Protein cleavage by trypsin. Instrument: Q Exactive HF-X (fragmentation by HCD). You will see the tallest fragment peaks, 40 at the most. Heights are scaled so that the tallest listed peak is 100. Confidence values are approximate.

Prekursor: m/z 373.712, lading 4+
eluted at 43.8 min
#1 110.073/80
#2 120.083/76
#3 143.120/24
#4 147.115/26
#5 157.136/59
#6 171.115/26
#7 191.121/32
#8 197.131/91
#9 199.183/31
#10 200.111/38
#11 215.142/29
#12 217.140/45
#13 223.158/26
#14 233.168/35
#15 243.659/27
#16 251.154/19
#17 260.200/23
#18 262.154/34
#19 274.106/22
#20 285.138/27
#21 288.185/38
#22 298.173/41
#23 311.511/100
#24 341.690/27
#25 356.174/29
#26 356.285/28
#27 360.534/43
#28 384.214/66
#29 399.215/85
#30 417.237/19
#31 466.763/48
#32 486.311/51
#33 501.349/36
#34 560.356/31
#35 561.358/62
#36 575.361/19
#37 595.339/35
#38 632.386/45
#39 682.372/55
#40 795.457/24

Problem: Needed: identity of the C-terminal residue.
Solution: Arginine, R.

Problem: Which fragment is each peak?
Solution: 262.154 is y2 +SR, 399.215 is y3 +H, 200.111 is y3²⁺, 595.339 is y5 +PV, 298.173 is y5²⁺, 682.372 is y6 +S, 341.690 is y6²⁺, 795.457 is y7 +I, 466.763 is y8²⁺ +H, 311.511 is y8³⁺, 360.534 is y9³⁺ +F, 384.214 is y10³⁺ +A, 417.237 is y11³⁺ +V, 215.142 is a2, 143.120 is int. VA-CO, 171.115 is int. VA, 197.131 is int. PV, 223.158 is int. HI-CO, 251.154 is int. HI, 285.138 is int. FH, 356.174 is int. AFH, 110.073 is H immonium, 120.083 is F immonium

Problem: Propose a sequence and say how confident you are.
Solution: ELVAFHISPVHSR (confidence 0.99)

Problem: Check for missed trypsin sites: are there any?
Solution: No, none.